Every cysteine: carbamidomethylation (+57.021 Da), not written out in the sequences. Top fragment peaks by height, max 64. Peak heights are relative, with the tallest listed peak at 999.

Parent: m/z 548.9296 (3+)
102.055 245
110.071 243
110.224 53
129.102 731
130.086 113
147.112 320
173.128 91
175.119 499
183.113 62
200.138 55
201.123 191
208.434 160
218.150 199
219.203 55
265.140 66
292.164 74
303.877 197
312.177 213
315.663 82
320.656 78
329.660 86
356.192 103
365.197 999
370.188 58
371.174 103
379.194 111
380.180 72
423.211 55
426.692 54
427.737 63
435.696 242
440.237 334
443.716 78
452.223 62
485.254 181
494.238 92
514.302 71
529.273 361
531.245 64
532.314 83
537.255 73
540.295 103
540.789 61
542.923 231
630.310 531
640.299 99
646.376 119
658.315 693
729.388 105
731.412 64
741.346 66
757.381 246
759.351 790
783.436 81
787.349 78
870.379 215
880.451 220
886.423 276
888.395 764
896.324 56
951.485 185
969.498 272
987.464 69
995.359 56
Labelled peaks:
175.119 → y1 +R
312.177 → y2 +H
440.237 → y3 +Q
630.310 → y4 +W[+3.9949]
759.351 → y5 +E
380.180 → y5^2+
888.395 → y6 +E
987.464 → y7 +V
494.238 → y7^2+
529.273 → b4
265.140 → b4^2+
658.315 → b5 +E
329.660 → b5^2+
757.381 → b6 +V
379.194 → b6^2+
886.423 → b7 +E
443.716 → b7^2+
423.211 → y3-NH3
741.346 → y5-H2O
371.174 → y5-H2O^2+
870.379 → y6-H2O
435.696 → y6-H2O^2+
640.299 → b5-H2O
320.656 → b5-H2O^2+
370.188 → b6-H2O^2+
729.388 → a6
542.923 → precursor-H2O^3+
102.055 → E immonium
110.071 → H immonium
Match: RKEDEVEEW[+3.9949]QHR
P(correct): 90%
Modifications: oxidation to kynurenine on W9
Molecular formula: C68H105N23O25
Calculated mass: 1643.7652 Da
Error: +1.1 ppm
Explained intensity: 56%
Cleavages seen: 8 of 11
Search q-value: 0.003
Protein's organism: Homo sapiens

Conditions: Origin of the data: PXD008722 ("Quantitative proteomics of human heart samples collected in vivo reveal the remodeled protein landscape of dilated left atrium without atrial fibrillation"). Taxon: Homo sapiens. Experimental condition: material: right atrium biopsy; clinical group: mitral valve regurgitation; fraction: 5. Protease used: trypsin. Acquired on Q Exactive with HCD.